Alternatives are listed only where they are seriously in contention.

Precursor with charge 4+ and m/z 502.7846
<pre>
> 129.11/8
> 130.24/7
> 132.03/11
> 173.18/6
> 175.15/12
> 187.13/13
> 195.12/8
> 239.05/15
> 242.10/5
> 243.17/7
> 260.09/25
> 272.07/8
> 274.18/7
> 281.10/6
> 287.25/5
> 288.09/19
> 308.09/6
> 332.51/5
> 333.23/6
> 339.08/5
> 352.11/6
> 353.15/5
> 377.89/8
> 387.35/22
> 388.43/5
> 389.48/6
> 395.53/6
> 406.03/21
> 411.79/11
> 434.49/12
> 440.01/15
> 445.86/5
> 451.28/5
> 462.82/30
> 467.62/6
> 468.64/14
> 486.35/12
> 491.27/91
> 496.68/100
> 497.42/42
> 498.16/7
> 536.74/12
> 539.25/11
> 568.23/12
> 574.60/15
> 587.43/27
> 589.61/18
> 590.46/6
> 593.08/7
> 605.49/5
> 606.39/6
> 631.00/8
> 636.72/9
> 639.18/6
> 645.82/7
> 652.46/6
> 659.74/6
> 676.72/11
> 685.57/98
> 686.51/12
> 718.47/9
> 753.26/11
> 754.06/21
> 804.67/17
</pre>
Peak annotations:
- y1+, 175.15
- a2+, 260.09
- y2+, 274.18
- b2+, 288.09
- y3+, 387.35
- y3+ isotope, 388.43
- y4+, 486.35
- b8++, 496.68
- y14+++, 536.74
- y15+++, 574.60
- y5+, 587.43
- b10++, 589.61
- b11++, 645.82
- y12++, 685.57
- y6+, 718.47
- y13++, 754.06
- y14++, 804.67
Sequence: TWITHPVRADIMTVLVR
Probability correct: 99%
PTMs: none | Elemental formula: C91H150N26O23S | Error: +0.3 ppm | Measured neutral mass: 2007.109 Da | Order not fixed by the main ion series: T1-W2, P6-R8, A9-D10

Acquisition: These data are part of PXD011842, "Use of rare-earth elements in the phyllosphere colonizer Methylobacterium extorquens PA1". The origin of the sample is Methylorubrum extorquens PA1. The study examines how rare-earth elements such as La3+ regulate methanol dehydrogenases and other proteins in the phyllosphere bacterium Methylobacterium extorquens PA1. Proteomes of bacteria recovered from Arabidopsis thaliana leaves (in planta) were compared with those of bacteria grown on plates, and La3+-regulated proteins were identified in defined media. Experimental condition: strain: PA1; material: bacterial cells; setting: in planta (Arabidopsis thaliana phyllosphere). Digest: trypsin. Measured on Orbitrap Fusion (HCD). MS2 resolution: low (0.5 m/z tolerance).